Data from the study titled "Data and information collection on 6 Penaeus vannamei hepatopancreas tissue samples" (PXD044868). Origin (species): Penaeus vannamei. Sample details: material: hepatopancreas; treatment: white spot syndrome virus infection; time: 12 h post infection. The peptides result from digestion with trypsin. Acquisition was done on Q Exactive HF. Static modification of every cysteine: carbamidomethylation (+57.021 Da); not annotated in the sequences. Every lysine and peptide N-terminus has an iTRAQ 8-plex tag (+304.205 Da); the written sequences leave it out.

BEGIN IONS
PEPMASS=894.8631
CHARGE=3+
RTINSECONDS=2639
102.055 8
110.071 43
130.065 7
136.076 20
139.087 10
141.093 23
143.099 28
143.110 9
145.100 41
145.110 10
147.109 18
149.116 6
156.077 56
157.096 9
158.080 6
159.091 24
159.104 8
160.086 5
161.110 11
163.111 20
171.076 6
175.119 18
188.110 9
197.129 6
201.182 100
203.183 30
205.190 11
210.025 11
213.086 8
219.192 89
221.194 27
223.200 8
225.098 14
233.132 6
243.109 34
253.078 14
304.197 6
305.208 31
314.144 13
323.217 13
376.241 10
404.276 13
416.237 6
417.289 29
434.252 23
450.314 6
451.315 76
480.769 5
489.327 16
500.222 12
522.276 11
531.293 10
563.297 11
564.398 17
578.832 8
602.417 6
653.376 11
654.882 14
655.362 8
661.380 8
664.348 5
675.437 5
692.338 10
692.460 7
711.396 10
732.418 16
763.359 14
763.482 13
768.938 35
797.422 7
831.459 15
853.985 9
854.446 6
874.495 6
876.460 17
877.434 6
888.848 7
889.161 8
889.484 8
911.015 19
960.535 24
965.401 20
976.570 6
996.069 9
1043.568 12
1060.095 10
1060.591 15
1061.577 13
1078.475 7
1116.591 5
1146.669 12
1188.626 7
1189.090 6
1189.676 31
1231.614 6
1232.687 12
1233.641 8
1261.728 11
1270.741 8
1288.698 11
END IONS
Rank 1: EEEAIKLDGLNVAQIK (99%)
Modifications: only the fixed ones; Formula: C98[13C]21H204N29[15N]3O36; Mass error: -2.1 ppm; Matched intensity: 21%; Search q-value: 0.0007; Residues the ladder does not order: A4-I5, G9-L10
Ions assigned: {"102.055": "immonium E", "434.252": "b1", "451.315": "y1", "563.297": "b2", "564.398": "y2", "654.882": "b6²⁺", "664.348": "a3", "675.437": "y3-NH3", "692.338": "b3", "692.460": "y3", "768.938": "b8²⁺", "853.985": "b10²⁺", "876.460": "b5", "888.848": "precursor-H2O³⁺", "911.015": "b11²⁺", "960.535": "b12²⁺", "996.069": "b13²⁺", "1060.095": "b14²⁺", "1060.591": "b14²⁺ isotope", "1261.728": "y9"}